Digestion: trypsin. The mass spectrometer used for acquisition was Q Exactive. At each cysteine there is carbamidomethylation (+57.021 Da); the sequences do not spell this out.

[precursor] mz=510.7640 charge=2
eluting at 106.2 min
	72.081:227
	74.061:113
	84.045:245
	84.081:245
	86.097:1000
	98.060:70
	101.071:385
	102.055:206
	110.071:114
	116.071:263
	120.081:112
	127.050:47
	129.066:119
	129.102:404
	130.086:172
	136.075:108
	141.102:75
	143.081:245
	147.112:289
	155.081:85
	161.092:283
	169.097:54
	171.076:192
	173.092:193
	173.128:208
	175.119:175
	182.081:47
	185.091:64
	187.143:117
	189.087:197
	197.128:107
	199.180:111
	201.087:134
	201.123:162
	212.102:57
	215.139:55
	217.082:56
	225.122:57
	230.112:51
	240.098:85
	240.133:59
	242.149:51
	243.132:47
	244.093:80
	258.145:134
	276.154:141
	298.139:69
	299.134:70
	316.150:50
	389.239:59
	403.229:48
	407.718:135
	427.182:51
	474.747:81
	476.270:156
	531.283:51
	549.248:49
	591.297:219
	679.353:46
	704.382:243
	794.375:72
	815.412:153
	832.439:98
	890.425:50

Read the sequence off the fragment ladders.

Taking the precursor at m/z 510.7640 with its charge of 2+, we get a neutral mass of 1019.513 Da.

y series, C-terminal residue first, counted from water plus a proton (19.018):
y1 147.112: +128.094 = K
y2 276.154: +129.042 = E
y3 389.239: +113.085 = L/I
y4 476.270: +87.031 = S
y5 591.297: +115.027 = D
y6 704.382: +113.085 = L/I
y7 832.439: +128.057 = Q
Beyond the last y ion, up to the whole peptide (MH+): 188.08 = a gap consistent with G + M, or S + T

So far the sequence reads [188.08 Da]QLDSLEK, with masses in place of the unread parts. Any L could be I.

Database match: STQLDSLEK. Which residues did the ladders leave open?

ST accounts for the 188.08 gap (calc. 188.080).
The peptide's calculated mass is 1019.514 Da.

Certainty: confident
Explained peaks:
86.097 imm L/I
129.102 y1-H2O
101.071 imm Q
147.112 y1
161.092 a2
84.045 imm E-H2O
84.081 imm K-NH3
704.382 y6
591.297 y5
102.055 imm E
189.087 b2
171.076 b2-H2O
130.086 y1-NH3
476.270 y4
815.412 y7-NH3
276.154 y2
407.718 y7-H2O++
258.145 y2-H2O
74.061 imm T
832.439 y7
299.134 b3-H2O
298.139 internal-LDS-H2O
389.239 y3
316.150 internal-LDS